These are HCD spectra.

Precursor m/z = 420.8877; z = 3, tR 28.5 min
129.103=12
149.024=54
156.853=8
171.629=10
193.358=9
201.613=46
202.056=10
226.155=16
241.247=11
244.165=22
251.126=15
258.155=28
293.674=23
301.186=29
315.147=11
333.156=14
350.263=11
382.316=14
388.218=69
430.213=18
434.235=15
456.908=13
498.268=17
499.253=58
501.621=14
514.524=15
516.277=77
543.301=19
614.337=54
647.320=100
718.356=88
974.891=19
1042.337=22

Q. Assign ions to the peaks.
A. y_2 at 244.17 | y_3 at 301.19 | y_4 at 388.22 | y_5 at 516.28 | y_6 at 647.32 | y_7 at 718.36 | b_3 at 333.16 | b_4 at 430.21 | b_5 at 543.30 | b_6 at 614.34 | y_1-H2O at 129.10 | y_2-H2O at 226.16 | y_5-H2O at 498.27 | y_5-NH3 at 499.25 | b_3-H2O at 315.15

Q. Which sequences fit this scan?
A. M(ox)KGPIAMQSGPK [firm]